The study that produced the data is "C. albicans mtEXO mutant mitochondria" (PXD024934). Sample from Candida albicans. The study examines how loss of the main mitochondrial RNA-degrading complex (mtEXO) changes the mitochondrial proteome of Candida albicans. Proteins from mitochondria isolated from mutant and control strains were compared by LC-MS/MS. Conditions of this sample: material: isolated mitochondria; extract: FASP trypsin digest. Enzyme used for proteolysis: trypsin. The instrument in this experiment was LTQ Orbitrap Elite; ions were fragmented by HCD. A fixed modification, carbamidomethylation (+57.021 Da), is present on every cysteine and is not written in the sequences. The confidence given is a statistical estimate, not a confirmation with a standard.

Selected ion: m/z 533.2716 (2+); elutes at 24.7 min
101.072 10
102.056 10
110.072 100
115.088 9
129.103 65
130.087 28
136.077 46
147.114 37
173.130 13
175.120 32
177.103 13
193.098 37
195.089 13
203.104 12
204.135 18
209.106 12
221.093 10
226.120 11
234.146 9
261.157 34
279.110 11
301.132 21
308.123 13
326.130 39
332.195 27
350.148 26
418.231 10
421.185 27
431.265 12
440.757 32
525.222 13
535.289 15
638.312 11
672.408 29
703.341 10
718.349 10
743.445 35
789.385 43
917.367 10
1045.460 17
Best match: GYSIQQQNK
How sure: 95%
Other candidates: n/a
Modified residues: none | Molecular formula: C45H72N14O16 | Explained intensity: 30% | Backbone bonds with an ion: 4 of 8 | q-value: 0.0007 | Protein match: Protein BFR2 (BFR2, Q5ACL9) | Residues: 183-191 | Precursor neutral mass: 1064.529 Da
Peak labels:
101.072,Imm-Q
129.103,y1-H2O
130.087,y1-NH3
136.077,Imm-Y
147.114,y1
193.098,a2
221.093,b2
261.157,y2
308.123,b3